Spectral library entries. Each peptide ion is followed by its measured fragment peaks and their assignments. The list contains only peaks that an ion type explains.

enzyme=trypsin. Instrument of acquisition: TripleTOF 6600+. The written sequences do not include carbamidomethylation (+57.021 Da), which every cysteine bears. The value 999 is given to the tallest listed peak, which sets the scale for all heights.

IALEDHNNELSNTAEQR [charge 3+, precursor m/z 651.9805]
110.070 (106) imm. H
157.132 (159) a2
175.116 (159) y1
185.132 (159) b2
202.083 (159) int SN
394.191 (106) y7-H2O 2+
432.213 (106) y3
503.250 (264) y4
604.311 (211) y5
718.354 (211) y6
788.351 (106) y7-NH3
805.380 (999) y7
876.896 (211) y15-NH3 2+
885.416 (423) y15 2+
912.420 (211) y16-NH3 2+
920.934 (264) y16 2+
1036.467 (172) b9
1236.584 (106) b11
1451.674 (106) b13
Confidence: 99%

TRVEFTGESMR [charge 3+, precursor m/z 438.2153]
120.080 (298) imm. F
175.121 (46) y1
331.648 (92) y6-H2O 2+
367.692 (138) b6 2+
393.196 (409) y3
486.269 (411) b4
522.235 (452) y4
579.253 (999) y5
605.338 (115) a5
615.329 (138) b5-H2O
633.337 (755) b5
662.290 (76) y6-H2O
680.290 (206) y6
734.384 (230) b6
791.414 (92) b7
827.388 (46) y7
Confidence: 99%

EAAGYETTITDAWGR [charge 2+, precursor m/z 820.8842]
201.088 (111) b2
254.111 (333) b3-H2O
418.221 (333) y3
492.205 (222) b5
604.277 (222) y5
705.323 (450) y6
801.393 (222) y7-NH3
818.400 (556) y7
919.461 (444) y8
1020.514 (999) y9
1131.529 (229) y10-H2O
1149.547 (555) y10
1312.602 (333) y11
1369.609 (222) y12
1440.646 (229) y13
Confidence: 99%